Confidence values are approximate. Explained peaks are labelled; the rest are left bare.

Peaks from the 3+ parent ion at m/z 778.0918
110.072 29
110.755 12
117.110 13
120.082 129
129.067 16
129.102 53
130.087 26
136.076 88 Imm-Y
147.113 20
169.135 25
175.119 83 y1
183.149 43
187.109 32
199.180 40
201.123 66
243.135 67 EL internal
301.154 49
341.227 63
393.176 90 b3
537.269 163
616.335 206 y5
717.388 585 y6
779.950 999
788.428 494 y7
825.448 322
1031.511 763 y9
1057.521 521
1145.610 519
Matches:
  YTQAIVVLTQALNEATQAELR (probable)
Modifications: none
Chemical formula: C102H170N28O34
Calculated monoisotopic mass: 2331.2434 Da
Precursor error: +4.3 ppm
Intensity explained: 43%
Bond coverage: 6 of 20
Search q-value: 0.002
Source protein: WD domain, G-beta repeat-containing protein (BN1205_072440, V4ZDG6)
Location: 714-734
Residues the ladder does not order: Y1-Q3, A4-L12, N13-E14, Q17-L20

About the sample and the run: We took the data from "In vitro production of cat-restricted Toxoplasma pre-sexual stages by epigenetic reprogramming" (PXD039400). The study covers Homo sapiens and Toxoplasma gondii RH. Experimental condition: strain: RH AP2XII-1 mAID / AP2XI-2 mAID; material: infected human foreskin fibroblast cells; genotype: AP2XII-1 and AP2XI-2 conditional double knockdown (auxin-inducible degron); treatment: indole-3-acetic acid (AP2 depletion); time: 48 h; medium: DMEM with 10% fetal bovine serum. For digestion, trypsin was used. Mass spectrometer used: Q Exactive HF.